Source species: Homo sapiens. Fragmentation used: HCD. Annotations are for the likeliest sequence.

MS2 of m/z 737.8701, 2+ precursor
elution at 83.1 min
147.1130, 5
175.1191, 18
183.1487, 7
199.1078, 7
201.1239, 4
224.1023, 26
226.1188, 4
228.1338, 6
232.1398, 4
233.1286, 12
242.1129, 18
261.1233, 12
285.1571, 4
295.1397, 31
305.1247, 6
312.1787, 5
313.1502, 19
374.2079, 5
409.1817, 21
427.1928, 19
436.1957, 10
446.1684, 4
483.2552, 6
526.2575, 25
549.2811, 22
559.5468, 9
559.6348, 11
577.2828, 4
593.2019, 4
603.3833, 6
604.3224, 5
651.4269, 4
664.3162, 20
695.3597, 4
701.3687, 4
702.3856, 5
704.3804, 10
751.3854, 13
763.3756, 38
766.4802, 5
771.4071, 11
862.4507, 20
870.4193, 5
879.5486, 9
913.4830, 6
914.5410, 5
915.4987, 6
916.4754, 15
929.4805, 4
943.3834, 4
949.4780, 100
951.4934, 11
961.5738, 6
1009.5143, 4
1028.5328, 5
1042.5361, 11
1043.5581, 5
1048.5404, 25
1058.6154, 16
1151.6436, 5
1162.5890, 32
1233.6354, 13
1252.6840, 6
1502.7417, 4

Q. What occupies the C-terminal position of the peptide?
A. R, that is, arginine.

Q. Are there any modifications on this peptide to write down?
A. Yes, modified as follows: carbamylation on the N-terminus and carbamidomethylation on C12.

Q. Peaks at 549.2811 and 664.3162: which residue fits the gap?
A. Between the peaks lies a gap of 115.0351, matching aspartate (D), for which the residue mass is 115.0269.

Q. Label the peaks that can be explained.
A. 175.1191 is y1 +R, 436.1957 is y3 +TC(cam), 549.2811 is y4 +L, 664.3162 is y5 +D, 763.3756 is y6 +V, 862.4507 is y7 +V, 949.4780 is y8 +S, 1048.5404 is y9 +V, 1162.5890 is y10 +N, 1233.6354 is y11 +A, 242.1129 is b2 +(carb)-PT, 313.1502 is b3 +A, 427.1928 is b4 +N, 526.2575 is b5 +V, 224.1023 is b2-18, 295.1397 is b3-18, 409.1817 is b4-18, 285.1571 is a3

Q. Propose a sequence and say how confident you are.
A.
- (carb)-PTANVSVVDLTC(cam)R - 0.99

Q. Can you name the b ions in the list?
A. b2, b3, b4 and b5.